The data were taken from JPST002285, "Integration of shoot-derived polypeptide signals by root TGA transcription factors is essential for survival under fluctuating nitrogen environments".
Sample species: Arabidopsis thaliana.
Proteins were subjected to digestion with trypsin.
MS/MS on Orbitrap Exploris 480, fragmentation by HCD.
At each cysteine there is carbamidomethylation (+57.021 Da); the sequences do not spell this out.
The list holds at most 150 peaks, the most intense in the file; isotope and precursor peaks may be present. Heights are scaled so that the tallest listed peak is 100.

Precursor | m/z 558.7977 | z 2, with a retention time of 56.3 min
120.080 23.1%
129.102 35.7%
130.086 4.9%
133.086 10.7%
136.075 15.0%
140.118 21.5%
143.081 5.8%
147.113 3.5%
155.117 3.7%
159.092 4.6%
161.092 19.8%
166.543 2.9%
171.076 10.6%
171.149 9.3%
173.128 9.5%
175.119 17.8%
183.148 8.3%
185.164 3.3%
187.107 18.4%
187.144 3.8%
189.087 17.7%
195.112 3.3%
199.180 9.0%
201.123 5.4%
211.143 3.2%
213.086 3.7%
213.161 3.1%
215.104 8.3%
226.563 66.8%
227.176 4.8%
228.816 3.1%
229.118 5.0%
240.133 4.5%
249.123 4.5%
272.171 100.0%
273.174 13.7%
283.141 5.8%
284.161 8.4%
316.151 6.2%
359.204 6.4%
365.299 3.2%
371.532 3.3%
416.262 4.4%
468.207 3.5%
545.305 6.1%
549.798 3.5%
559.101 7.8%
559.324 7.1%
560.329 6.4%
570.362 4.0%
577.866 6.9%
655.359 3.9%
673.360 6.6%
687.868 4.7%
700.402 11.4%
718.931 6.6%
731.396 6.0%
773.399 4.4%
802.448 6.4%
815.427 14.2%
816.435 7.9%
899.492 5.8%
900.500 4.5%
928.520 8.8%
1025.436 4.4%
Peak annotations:
y(1)	175.119
y(2)	272.171
y(6)	700.402
y(7)	815.427
y(8)	928.520
b(2)	189.087
b(2)-H2O	171.076
b(3)-H2O	284.161
a(2)	161.092
prec-H2O²⁺	549.798
internal SLD	316.151
y(2) 13C	273.174
y(7) 13C	816.435
Matches:
1) TSLDSLIDPR | 0.98
Modified residues: none | Monoisotopic mass: 1115.5823 Da | Precursor mass error: -1.3 ppm | Explained intensity: 36% | Observed mass: 1115.581 Da | Residues the ladder does not order: T1-S2, S5-D8